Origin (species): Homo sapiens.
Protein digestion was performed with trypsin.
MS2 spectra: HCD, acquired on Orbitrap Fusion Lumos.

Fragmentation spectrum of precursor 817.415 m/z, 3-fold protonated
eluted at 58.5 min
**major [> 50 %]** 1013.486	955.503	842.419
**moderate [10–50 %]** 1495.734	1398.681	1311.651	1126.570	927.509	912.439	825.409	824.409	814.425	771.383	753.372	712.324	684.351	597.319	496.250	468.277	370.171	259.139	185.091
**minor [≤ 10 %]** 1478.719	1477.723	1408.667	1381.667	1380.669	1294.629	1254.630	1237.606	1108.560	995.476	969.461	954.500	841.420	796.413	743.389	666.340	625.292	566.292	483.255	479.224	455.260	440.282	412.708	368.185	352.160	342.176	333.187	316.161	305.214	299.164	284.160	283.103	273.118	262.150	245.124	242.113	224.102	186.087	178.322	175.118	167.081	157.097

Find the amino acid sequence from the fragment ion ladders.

In neutral form, the 3+ precursor at m/z 817.415 has a mass of 2449.223 Da.

From a start of water plus a proton (19.018), the y ions read from the C-terminal end:
y1 175.118: +156.100 = R
y2 262.150: +87.032 = S
y3 333.187: +71.037 = A
y4 496.250: +163.063 = Y
y5 625.292: +129.042 = E
y6 712.324: +87.032 = S
y7 825.409: +113.085 = L/I
y8 912.439: +87.030 = S
y9 1013.486: +101.047 = T
y10 1126.570: +113.084 = L/I
y11 1254.630: +128.060 = Q
y12 1311.651: +57.021 = G
y13 1398.681: +87.030 = S
y14 1495.734: +97.053 = P
Last y -> MH+ (whole peptide): 954.50 = residues not identified by this step

b ladder (N-terminus first), start = proton (1.007):
b1 468.277: +467.270 = Y with the terminal +304.21
b2 597.319: +129.042 = E
b3 684.351: +87.032 = S
b4 771.383: +87.032 = S
b5 842.419: +71.036 = A
b6 955.503: +113.084 = L/I

Match: [+304.2071]-YESSALPSGQLTSLSEYASR, calculated mass 2449.230 Da. These steps cannot tell L from I.

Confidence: 0.99
Interpreted peaks: 157.097 internal PS-CO, 167.081 internal PS-H2O, 175.118 y1, 185.091 internal PS, 186.087 internal GQ, 224.102 internal PSG-H2O, 242.113 internal PSG, 245.124 y2-NH3, 262.150 y2, 273.118 internal SGQ, 305.214 cleaved tag, 316.161 y3-NH3, 333.187 y3, 370.171 internal PSGQ, 440.282 a1, 468.277 b1, 479.224 y4-NH3, 483.255 internal PSGQL, 496.250 y4, 597.319 b2, 625.292 y5, 666.340 b3-H2O, 684.351 b3, 712.324 y6, 743.389 a4, 753.372 b4-H2O, 771.383 b4, 814.425 a5, 824.409 b5-H2O, 825.409 y7, 842.419 b5, 912.439 y8, 927.509 a6, 955.503 b6, 995.476 y9-H2O, 1013.486 y9, 1108.560 y10-H2O, 1126.570 y10, 1237.606 y11-NH3, 1254.630 y11, 1294.629 y12-NH3, 1311.651 y12, 1380.669 y13-H2O, 1381.667 y13-NH3, 1398.681 y13, 1477.723 y14-H2O, 1478.719 y14-NH3, 1495.734 y14